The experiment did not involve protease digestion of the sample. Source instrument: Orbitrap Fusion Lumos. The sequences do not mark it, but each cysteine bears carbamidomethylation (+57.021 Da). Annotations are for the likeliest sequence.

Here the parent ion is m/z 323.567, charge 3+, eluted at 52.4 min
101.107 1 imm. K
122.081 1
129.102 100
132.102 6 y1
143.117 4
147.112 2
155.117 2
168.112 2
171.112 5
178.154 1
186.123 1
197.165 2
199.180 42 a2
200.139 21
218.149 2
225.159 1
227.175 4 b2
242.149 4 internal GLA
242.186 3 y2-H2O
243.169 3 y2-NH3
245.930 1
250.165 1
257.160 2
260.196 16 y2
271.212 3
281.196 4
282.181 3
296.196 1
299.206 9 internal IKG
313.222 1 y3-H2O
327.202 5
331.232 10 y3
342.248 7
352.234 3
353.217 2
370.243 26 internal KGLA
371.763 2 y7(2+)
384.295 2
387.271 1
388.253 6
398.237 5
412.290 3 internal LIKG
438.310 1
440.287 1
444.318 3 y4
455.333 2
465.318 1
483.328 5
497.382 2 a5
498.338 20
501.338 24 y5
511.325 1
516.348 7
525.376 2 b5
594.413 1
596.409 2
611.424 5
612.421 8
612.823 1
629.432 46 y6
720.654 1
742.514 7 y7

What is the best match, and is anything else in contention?
ILIKGLAKL (confidence 0.99)

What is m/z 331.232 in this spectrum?
What appears at m/z 331.232 is y3, namely the last 3 residues (AKL), charge 1+.

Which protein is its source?
Exocyst complex component 4 (EXOC4, Q96A65, Homo sapiens), residues 281 to 289.